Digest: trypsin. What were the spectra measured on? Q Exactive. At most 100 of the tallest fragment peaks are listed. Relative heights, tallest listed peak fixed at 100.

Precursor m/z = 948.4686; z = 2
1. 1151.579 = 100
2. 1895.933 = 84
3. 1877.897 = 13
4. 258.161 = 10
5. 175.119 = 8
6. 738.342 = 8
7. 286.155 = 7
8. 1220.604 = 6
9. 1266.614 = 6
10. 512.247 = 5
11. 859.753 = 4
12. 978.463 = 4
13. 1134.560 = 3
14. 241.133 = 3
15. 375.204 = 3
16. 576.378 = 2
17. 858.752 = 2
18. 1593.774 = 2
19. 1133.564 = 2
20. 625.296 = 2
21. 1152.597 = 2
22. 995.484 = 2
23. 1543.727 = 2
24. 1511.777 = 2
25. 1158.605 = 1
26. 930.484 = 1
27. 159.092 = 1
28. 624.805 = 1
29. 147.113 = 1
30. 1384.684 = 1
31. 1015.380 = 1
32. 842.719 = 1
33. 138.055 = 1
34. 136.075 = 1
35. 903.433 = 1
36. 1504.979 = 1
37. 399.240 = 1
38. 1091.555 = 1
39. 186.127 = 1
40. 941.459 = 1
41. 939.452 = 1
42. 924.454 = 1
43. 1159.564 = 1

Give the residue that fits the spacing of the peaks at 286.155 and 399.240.
For a gap of 113.085, the match is leucine or isoleucine (L/I), with residue mass 113.084.

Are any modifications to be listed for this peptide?
Yes. Reportable: deamidation on N7.

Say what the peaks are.
175.119: y1 +R
512.247: y4 +YSS
738.342: y6 +PE
995.484: y8 +TR
1151.579: y10 +GV
1266.614: y11 +N(deam)
286.155: b2 +WV
399.240: b3 +L
1384.684: b13
978.463: y8-NH3
1133.564: y10-H2O
1134.560: y10-NH3
624.805: y11-H2O²⁺
625.296: y11-NH3²⁺
258.161: a2
939.452: precursor-H2O²⁺
1895.933: precursor
136.075: imm Y
159.092: imm W

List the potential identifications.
{"WVLSGSN(deam)GVTRPEYSSR": 0.99}

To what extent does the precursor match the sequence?
Against the calculated m/z of 948.4659, the error is +2.8 ppm.

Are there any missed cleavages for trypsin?
Zero.

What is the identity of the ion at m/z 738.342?
For m/z 738.342, the assignment is y6: the last 6 residues (PEYSSR), charge 1+.

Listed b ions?
b2, b3 and b13.